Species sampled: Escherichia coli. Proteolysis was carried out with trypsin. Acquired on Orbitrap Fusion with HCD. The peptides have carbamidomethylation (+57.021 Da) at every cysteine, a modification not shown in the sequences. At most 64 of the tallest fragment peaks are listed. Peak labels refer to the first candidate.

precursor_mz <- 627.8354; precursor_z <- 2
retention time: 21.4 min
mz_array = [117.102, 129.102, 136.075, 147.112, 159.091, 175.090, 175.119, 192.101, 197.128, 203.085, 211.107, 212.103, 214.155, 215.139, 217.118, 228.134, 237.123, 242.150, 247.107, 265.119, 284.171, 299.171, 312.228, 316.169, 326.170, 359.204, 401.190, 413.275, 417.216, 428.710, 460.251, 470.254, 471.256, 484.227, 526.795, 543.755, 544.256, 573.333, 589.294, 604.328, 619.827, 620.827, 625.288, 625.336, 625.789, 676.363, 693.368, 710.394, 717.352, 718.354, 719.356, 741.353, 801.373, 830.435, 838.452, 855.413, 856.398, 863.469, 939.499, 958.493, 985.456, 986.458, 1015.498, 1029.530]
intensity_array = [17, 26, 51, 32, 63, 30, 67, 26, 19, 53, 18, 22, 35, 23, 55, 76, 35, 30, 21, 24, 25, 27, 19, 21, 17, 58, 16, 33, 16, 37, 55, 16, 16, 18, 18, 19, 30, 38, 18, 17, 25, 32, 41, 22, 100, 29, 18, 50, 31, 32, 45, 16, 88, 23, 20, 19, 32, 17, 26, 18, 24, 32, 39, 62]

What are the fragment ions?
mz,ion
175.090,a2
175.119,y1
203.085,b2
316.169,b3
359.204,y3
417.216,b4
460.251,y4
470.254,y8(2+)
526.795,y9(2+)
573.333,y5
693.368,y6-NH3
710.394,y6
838.452,y7
939.499,y8

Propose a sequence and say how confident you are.
MALTQHLTPSR
Chance of being right: 0.99

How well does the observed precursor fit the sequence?
Calculated m/z: 627.8348; error: +1.0 ppm.

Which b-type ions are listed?
b2, b3 and b4.

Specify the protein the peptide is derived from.
Cysteine desulfuration protein SufE (sufE, Q7ADI5), residues 109 to 119.